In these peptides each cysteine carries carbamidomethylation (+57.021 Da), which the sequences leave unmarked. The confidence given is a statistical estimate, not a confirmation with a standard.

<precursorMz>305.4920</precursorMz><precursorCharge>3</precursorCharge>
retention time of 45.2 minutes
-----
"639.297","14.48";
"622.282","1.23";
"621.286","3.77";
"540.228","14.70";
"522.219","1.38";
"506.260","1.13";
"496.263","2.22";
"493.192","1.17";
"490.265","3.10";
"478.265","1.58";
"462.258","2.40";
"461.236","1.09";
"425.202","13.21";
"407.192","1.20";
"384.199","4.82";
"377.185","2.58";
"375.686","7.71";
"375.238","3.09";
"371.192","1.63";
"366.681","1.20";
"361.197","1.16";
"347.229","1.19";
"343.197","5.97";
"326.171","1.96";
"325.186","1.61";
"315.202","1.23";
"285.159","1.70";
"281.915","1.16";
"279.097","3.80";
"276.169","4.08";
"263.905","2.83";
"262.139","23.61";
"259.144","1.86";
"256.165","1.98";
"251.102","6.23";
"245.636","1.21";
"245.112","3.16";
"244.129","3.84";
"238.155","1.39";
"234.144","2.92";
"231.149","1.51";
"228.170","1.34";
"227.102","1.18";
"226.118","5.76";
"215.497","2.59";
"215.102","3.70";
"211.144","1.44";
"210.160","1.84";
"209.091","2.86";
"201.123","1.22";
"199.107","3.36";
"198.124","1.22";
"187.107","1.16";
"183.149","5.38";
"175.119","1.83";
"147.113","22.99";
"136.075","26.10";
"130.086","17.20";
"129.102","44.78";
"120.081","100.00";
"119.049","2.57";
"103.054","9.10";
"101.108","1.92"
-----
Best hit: KFDVYDK (confidence 0.75); or KFVDYDK (confidence 0.15)
Explained peaks, taking the likeliest candidate:
- 101.108: a1
- 120.081: imm. F
- 129.102: y1-H2O
- 130.086: y1-NH3
- 136.075: imm. Y
- 147.113: y1
- 187.107: internal DV-CO
- 215.102: internal DV
- 244.129: y2-H2O
- 245.112: y2-NH3
- 245.636: b4 2+
- 251.102: internal YD-CO
- 259.144: b2-NH3
- 262.139: y2
- 276.169: b2
- 279.097: internal YD
- 407.192: y3-H2O
- 425.202: y3
- 490.265: b4
- 493.192: internal DVYD
- 506.260: y4-H2O
- 621.286: y5-H2O
- 639.297: y5

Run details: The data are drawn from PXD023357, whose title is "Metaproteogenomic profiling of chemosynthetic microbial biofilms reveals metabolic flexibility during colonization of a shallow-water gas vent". Recorded for this sample: organism: microbial mat metagenome (Epsilon- and Gammaproteobacteria); material: filamentous microbial biofilm; setting: shallow-water marine gas vent, about 3 m depth; extract: total protein, Laemmli buffer and urea, in-gel trypsin digest; method: label-free nanoLC-MS/MS, C18, Q Exactive HF, data-dependent acquisition. Cleaved with trypsin.